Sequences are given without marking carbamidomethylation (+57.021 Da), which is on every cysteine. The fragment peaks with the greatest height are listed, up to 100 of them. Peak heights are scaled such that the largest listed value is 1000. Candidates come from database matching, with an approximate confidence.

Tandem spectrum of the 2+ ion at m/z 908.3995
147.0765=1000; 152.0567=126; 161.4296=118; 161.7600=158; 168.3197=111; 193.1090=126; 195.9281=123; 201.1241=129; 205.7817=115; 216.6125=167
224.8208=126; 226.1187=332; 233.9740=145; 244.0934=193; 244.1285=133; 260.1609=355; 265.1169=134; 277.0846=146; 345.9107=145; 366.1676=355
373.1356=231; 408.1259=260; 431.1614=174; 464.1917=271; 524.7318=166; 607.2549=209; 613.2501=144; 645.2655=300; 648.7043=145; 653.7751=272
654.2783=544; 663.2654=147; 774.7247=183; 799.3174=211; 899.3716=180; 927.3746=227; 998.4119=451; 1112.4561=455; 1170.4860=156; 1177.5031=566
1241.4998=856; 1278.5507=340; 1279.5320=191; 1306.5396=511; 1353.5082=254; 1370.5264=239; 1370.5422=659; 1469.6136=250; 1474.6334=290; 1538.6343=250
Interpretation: HM[+15.9949]DRNEGAANEEVSLQ
Estimated confidence: 99%
Molecular formula: C71H114N24O30S; Monoisotopic mass: 1814.7853 Da; Error: -0.5 ppm; Bond coverage: 9 of 15; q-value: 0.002; Protein: DNA replication licensing factor MCM7 (mcm-7, O16297); Protein's organism: Caenorhabditis elegans; Residues the ladder does not order: H1-E6, G7-A8
Marked peaks: 147.0765 y1, 260.1609 y2, 373.1356 int. NEE, 464.1917 b8^2, 799.3174 b6, 927.3746 b8, 998.4119 b9, 1112.4561 b10, 1177.5031 b11-CH4SO, 1241.4998 b11, 1306.5396 b12-CH4SO, 1353.5082 b12-NH3, 1370.5422 b12, 1469.6136 b13, 1538.6343 b14-H2O

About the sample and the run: The biological material was derived from Caenorhabditis elegans. Sample details: strain: syp-4::ha(ie29); gfp::cosa-1(meIs8); genotype: HA-tagged SYP-4, GFP-tagged COSA-1; material: meiotic nuclei from germline; time: young adult (48 hours after L1); medium: peptone-enriched nematode growth medium with E. coli OP50; treatment: bait: anti-HA antibody (SYP-4::HA); extract: anti-HA immunoprecipitation, in-gel digestion. The peptides result from digestion with chymotrypsin.